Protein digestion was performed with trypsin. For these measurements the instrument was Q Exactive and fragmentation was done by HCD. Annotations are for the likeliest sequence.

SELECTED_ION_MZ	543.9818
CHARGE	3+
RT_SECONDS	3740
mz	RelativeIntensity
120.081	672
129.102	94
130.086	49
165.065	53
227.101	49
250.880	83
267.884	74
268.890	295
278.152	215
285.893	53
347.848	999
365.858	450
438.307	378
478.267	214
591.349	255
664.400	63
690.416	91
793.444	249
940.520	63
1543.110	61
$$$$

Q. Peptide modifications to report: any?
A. No.

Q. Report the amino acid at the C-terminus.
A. Lysine, K.

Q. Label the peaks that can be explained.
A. 278.152 -> y2 | 478.267 -> y4 | 591.349 -> y5 | 690.416 -> y6 | 438.307 -> b4 | 664.400 -> b6 | 793.444 -> b7 | 940.520 -> b8 | 129.102 -> y1-H2O | 130.086 -> y1-NH3 | 227.101 -> PE internal | 120.081 -> Imm-F

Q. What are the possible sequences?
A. KPIVPEEFVLSIMK (confident)